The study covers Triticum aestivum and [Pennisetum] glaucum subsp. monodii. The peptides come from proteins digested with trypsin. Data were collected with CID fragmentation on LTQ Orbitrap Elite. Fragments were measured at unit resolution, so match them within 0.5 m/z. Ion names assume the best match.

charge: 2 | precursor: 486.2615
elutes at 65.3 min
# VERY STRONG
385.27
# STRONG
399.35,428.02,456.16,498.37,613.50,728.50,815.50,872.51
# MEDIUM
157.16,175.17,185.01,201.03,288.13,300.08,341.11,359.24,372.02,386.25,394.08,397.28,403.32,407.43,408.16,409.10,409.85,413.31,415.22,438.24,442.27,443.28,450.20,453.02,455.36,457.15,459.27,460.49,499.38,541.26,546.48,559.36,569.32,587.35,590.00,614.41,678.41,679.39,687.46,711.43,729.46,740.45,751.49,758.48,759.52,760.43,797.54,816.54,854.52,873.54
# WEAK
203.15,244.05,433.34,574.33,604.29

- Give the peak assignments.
  385.27 y3; 613.50 y5; 498.37 y4; 815.50 y7; 872.51 y8; 456.16 b5-H2O; 728.50 y6; 386.25 y3 isotope; 359.24 b4; 873.54 y8 isotope; 816.54 y7 isotope; 499.38 y4 isotope; 587.35 b6; 614.41 y5 isotope; 854.52 y8-H2O; 569.32 b6-H2O; 175.17 y1; 457.15 b5-H2O isotope; 157.16 b2; 288.13 y2; 729.46 y6 isotope; 711.43 y6-NH3; 559.36 a6; 244.05 b3

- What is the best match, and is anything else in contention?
  VGSDDLPIR (very strong, 99%)

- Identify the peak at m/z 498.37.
  Assignment for m/z 498.37: y4, i.e. the last 4 residues (LPIR), charge 1+.

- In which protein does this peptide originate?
  aldehyde oxidase (CFC21_079924, A0A9R1I0X0, Triticum aestivum), residues 575 to 583 (other genes whose proteins hold it: 1).

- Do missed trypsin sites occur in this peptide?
  Count: 0.